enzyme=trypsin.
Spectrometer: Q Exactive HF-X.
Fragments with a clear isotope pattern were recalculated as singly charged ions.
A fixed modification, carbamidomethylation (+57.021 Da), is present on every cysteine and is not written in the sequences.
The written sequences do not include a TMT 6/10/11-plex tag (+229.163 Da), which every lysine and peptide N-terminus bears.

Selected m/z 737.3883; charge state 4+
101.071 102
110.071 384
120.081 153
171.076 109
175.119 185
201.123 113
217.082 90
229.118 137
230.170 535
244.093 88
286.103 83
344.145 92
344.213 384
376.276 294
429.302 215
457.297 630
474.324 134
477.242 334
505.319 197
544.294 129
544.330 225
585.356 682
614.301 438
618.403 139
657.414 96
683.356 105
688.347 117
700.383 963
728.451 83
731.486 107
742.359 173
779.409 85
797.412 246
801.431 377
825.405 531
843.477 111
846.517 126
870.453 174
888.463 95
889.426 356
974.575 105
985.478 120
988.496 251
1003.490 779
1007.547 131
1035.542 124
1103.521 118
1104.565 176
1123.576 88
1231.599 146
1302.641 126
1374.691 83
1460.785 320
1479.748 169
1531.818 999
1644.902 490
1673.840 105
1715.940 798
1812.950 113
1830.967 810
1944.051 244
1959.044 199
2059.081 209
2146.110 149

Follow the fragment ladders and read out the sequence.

With m/z 737.3883 and charge 4+, the precursor has a neutral mass of 2945.524 Da.

The y series is read from the C-terminus and starts from water plus a proton (19.018):
y1 175.119: +156.101 = R
y? 477.242: +302.123 = a gap (residues unknown)
y? 614.301: +137.059 = H
y? 742.359: +128.058 = Q
y? 889.426: +147.067 = F
y? 988.496: +99.070 = V
y? 1103.521: +115.025 = D
y? 1460.785: +357.264 = K(+229.16)
y? 1531.818: +71.033 = A
y? 1644.902: +113.084 = L/I
y? 1715.940: +71.038 = A
y? 1830.967: +115.027 = D
y? 1944.051: +113.084 = L/I
y? 2059.081: +115.030 = D
y? 2146.110: +87.029 = S
What is left from the last y ion to MH+: 800.42 = a gap (residues unknown)

b ions read from the N-terminal end; the starting point is a proton (1.007):
b1 344.213: +343.206 = N with the terminal +229.16
b2 457.297: +113.084 = L/I
b3 585.356: +128.059 = Q
b4 700.383: +115.027 = D
b5 801.431: +101.048 = T
b6 888.463: +87.032 = S
b7 1003.490: +115.027 = D
b9 1231.599: +228.109 = possibly D + L/I, or E + V, or M + P
b10 1302.641: +71.042 = A
b? 1959.044: +656.403 = a gap (residues unknown)

That gives NLQDTSDLDALAKDVFQH[gap 302.123]R; these steps do not settle the rest. Mass does not tell L from I, so L stands for either.

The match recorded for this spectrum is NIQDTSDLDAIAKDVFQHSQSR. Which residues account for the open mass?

SQS accounts for the 302.123 gap (calc. 302.123).
Calculated mass 2945.525 Da; observed 2945.524 Da.

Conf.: 99%
What each peak is: 101.071 is imm Q, 110.071 is imm H, 120.081 is imm F, 175.119 is y1, 201.123 is int(DL-CO), 217.082 is int(DT), 229.118 is int(DL), 230.170 is intact tag, 244.093 is int(QD), 344.145 is int(DLD), 344.213 is b1, 429.302 is a2, 457.297 is b2, 477.242 is y4, 544.330 is int(AKD), 585.356 is b3, 614.301 is y5, 657.414 is int(IAKD), 683.356 is b4-NH3, 700.383 is b4, 742.359 is y6, 801.431 is b5, 870.453 is b6-H2O, 888.463 is b6, 889.426 is y7, 985.478 is b7-H2O, 988.496 is y8, 1003.490 is b7, 1103.521 is y9, 1231.599 is b9, 1302.641 is b10, 1460.785 is y10, 1531.818 is y11, 1644.902 is y12, 1715.940 is y13, 1812.950 is y14-H2O, 1830.967 is y14, 1944.051 is y15, 1959.044 is b14, 2059.081 is y16, 2146.110 is y17